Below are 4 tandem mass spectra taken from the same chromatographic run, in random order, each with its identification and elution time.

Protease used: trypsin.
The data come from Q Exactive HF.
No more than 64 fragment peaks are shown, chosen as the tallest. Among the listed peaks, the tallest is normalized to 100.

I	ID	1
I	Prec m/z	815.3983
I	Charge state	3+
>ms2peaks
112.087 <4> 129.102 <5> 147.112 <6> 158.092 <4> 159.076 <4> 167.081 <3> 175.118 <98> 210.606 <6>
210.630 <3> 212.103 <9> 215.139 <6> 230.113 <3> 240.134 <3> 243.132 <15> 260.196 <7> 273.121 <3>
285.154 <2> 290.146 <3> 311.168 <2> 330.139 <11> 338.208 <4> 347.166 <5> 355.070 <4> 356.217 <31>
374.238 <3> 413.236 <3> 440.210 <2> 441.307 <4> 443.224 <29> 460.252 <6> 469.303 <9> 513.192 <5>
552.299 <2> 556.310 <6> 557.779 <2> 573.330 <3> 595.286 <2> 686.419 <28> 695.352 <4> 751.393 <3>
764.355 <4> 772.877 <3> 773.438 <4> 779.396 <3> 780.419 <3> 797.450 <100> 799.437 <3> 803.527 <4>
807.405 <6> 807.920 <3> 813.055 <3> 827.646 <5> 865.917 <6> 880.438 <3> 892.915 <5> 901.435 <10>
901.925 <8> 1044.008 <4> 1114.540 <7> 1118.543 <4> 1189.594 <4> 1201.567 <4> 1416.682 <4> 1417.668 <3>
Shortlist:
  ASAENGIASVQTNSPHEAQYEIK: 99%
Annotation:
901.435 y16^2+
212.103 b3-18
1114.540 y9
260.196 y2
865.917 y15^2+
147.112 y1
513.192 b6-17
129.102 y1-18
892.915 y16-17^2+
159.076 b2
1416.682 y12
764.355 y13-17^2+
751.393 y6
230.113 b3
880.438 y7
552.299 y4
557.779 y9^2+
Retention time: 33.9 min

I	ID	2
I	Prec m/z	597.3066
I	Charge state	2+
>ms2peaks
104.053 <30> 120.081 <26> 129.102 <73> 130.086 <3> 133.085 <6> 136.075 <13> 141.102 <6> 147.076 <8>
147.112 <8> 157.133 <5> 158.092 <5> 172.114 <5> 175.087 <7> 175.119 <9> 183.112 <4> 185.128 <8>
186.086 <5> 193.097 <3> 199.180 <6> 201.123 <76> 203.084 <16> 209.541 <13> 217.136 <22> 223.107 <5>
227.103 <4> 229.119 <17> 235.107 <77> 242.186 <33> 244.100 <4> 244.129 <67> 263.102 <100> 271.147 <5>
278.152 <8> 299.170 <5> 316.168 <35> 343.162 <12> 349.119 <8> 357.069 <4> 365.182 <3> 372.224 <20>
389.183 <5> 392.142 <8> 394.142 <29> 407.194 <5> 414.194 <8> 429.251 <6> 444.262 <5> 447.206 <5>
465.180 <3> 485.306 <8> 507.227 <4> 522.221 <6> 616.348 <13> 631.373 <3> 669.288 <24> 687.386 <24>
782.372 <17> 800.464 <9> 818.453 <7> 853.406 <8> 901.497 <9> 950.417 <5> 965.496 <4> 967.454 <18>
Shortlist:
  DFMIAMLKPQ: 99%
Annotation:
263.102 b2
235.107 a2
244.129 y2
316.168 int. MIA
242.186 int. LK
104.053 M immonium
394.142 b3
120.081 F immonium
687.386 y6
372.224 y3
203.084 int. AM
616.348 y5
800.464 y7
485.306 y4
147.076 y1
185.128 int. IA
429.251 int. IAML
157.133 int. IA-28
447.206 int. MIAM
444.262 int. AMLK
227.103 y2-17
507.227 b4
Retention time: 53.9 min

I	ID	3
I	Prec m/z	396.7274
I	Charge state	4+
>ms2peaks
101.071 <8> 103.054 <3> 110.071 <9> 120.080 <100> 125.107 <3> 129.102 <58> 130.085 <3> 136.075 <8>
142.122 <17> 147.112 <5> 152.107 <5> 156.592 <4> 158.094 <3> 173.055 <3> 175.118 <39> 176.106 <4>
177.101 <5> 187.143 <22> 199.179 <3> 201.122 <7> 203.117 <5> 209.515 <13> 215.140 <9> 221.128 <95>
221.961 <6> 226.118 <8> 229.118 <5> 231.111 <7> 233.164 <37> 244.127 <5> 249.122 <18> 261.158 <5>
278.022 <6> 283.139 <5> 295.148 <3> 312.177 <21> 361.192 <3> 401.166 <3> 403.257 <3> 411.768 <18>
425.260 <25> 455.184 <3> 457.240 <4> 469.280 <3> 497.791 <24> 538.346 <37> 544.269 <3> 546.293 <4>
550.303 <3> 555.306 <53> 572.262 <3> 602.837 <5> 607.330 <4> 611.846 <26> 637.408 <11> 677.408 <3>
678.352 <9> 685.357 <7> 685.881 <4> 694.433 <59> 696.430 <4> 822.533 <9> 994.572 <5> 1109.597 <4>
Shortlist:
  ITFIDGDKGVLLHR: 99%
Annotation:
120.080 F immonium
221.128 int. TF-28
694.433 y6
555.306 y10^2+
175.118 y1
538.346 y4
233.164 int. FI-28
611.846 y11^2+
425.260 y3
497.791 y9^2+
187.143 a2
312.177 y2
411.768 y7^2+
249.122 int. TF
637.408 y5
215.140 b2
822.533 y7
110.071 H immonium
201.122 int. ID-28
231.111 int. TF-18
244.127 int. DK
261.158 int. FI
229.118 int. ID
602.837 y11-18^2+
994.572 y9
1109.597 y10
156.592 y2^2+
469.280 y8^2+
403.257 y7-17^2+
295.148 y2-17
677.408 y6-17
173.055 int. DG
401.166 int. IDGD
158.094 y1-17
Retention time: 39.4 min

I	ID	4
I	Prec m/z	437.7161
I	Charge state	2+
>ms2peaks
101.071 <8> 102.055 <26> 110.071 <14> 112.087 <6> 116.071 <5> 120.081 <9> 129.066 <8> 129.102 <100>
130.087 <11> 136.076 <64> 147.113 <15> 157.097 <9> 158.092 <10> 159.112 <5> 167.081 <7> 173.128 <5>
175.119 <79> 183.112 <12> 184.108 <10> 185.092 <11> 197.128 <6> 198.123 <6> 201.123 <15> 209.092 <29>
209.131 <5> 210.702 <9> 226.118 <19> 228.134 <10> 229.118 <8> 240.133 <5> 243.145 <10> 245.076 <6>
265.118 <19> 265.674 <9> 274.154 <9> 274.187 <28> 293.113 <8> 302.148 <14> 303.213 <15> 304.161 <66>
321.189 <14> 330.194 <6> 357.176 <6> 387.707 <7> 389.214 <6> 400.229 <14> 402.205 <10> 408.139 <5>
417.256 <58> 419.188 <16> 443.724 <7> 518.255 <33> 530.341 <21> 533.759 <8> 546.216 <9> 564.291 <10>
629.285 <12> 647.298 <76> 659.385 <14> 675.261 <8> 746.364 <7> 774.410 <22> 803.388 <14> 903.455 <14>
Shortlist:
  AGVEVDER: 99%
Annotation:
175.119 y1
647.298 y5
304.161 y2
518.255 y4
102.055 E immonium
419.188 y3
803.388 y7
629.285 y5-18
228.134 b3
158.092 y1-17
129.066 b2
101.071 a2
746.364 y6
112.087 R-17 immonium
357.176 b4
Likely also present: NKYEDEINKR, 3+, precursor 436.89. Ions: b2 243.145, y2 303.213, y3 417.256, y4 530.341, y5 659.385, y6 774.410, y7 903.455
Retention time: 21.9 min